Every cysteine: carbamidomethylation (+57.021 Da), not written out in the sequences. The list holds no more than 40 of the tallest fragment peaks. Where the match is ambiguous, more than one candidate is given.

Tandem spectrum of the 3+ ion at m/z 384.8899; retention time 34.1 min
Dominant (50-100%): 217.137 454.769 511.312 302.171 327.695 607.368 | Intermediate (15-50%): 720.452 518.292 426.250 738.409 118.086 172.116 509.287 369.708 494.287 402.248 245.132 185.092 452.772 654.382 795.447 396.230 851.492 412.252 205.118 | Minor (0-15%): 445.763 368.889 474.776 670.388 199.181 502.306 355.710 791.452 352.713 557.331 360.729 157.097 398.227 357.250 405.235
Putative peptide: MIISRHLPSV
Est. probability: 99%
Mass error: -0.5 ppm | Intensity explained: 66%
Marked peaks: 118.086 y1; 205.118 y2; 302.171 y3; 795.447 y7; 398.227 y7 2+; 454.769 y8 2+; 511.312 y9 2+; 245.132 b2; 738.409 b6; 369.708 b6 2+; 851.492 b7; 426.250 b7 2+; 474.776 b8 2+; 518.292 b9 2+; 445.763 y8-H2O 2+; 502.306 y9-H2O 2+; 509.287 b9-H2O 2+; 217.137 a2; 157.097 internal PS-CO; 185.092 internal PS; 494.287 internal ISRH

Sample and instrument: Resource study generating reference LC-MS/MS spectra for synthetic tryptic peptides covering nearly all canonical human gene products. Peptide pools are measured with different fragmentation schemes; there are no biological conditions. The sample: run type: standard. Fragmentation by HCD. Origin: chemical peptide synthesis.